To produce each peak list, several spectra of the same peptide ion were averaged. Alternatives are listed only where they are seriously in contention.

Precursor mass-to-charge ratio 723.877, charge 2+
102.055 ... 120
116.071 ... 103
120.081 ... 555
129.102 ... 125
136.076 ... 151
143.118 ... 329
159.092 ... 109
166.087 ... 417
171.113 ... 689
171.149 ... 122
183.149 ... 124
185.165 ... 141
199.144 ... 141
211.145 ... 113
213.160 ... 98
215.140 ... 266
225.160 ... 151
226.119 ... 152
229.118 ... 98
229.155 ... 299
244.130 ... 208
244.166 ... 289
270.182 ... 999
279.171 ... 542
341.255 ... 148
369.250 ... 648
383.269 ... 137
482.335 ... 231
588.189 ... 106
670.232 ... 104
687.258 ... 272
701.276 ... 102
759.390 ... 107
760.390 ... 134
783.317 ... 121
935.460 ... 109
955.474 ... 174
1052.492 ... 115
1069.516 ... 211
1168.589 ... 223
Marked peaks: 166.087 y1; 279.171 y2; 171.113 b2; 270.182 b3; 369.250 b4; 482.335 b5; 955.474 b9; 1069.516 b10; 1168.589 b11; 1052.492 b10-NH3; 143.118 a2; 341.255 a4; 171.149 internal VV-CO; 185.165 internal VI-CO; 199.144 internal VV; 213.160 internal VI; 229.118 internal ID; 102.055 immonium E; 120.081 immonium F
Sequence: AVVVIDENDNVIF
Match confidence: secure
Modifications: none
Theoretical neutral mass: 1445.7402 Da
Share of listed intensity explained: 65%
Bond coverage: 8 of 12
From protein: Thiol peroxidase (tpx, P0A862)
Position in protein: 134-146
Organism: Escherichia coli
Order not fixed by the main ion series: A1-V2, D6-D9

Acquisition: The analysed material came from Escherichia coli. Fragmentation technique: HCD.